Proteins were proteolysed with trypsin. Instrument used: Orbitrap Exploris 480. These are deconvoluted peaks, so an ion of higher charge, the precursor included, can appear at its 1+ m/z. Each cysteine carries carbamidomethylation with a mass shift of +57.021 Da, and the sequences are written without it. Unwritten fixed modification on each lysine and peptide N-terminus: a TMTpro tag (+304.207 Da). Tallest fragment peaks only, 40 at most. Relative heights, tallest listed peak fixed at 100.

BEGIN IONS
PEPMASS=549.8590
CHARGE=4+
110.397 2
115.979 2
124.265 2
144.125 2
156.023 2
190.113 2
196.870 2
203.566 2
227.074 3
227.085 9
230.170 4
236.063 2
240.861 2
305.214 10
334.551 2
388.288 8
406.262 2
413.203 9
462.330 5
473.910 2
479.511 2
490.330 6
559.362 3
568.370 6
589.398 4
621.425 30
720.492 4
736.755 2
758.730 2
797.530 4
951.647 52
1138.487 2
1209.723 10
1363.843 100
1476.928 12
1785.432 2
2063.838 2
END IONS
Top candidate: TIKPSLDLVGKI 0.80 or TLKPSLDLVGKI 0.15
I/L variants: identical fragment masses.
Annotated peaks (first sequence):
- 305.214: cleaved tag
- 406.262: b1
- 413.203: internal-PSLD
- 490.330: internal-GK
- 559.362: b5-H2O++
- 568.370: b5++
- 589.398: internal-VGK
- 621.425: y3
- 720.492: y4
- 951.647: b3
- 1363.843: b7
- 1476.928: b8